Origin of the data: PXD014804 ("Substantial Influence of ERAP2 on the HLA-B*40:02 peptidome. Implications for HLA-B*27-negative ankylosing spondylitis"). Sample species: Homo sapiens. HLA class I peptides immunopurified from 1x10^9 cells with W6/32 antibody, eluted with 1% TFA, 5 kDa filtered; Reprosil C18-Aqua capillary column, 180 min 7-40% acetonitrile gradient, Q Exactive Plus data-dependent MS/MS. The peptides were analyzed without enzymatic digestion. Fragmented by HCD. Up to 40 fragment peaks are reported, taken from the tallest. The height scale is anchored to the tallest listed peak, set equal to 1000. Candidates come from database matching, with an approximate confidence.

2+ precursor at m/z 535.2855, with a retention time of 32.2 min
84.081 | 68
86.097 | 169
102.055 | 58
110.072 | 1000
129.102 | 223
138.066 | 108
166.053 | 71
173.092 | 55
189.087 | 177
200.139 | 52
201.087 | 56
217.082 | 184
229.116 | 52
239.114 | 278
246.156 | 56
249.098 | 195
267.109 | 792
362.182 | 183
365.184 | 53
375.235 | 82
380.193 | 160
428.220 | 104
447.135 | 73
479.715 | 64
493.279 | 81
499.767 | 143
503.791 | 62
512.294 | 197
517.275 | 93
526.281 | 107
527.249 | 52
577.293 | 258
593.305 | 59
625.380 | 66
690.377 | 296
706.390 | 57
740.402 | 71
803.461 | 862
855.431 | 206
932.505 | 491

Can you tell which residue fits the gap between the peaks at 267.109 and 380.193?
The two peaks differ by 113.084; this matches leucine or isoleucine (L/I), residue mass 113.084.

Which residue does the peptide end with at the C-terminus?
Residue: alanine (A).

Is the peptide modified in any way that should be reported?
No, none to report.

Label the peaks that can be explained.
86.097  imm L/I
102.055  imm E
110.072  imm H
239.114  a(2)
246.156  y(2)
249.098  b(2)-18
267.109  b(2)
362.182  b(3)-18
380.193  b(3)
493.279  b(4)
526.281  precursor-18^2
577.293  y(5)
690.377  y(6)
803.461  y(7)
932.505  y(8)

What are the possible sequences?
HELITTERA
Estimated probability: 99%
Close rivals: none close

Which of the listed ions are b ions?
b2, b3 and b4.

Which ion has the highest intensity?
m/z 110.072 is imm H: the immonium ion of histidine.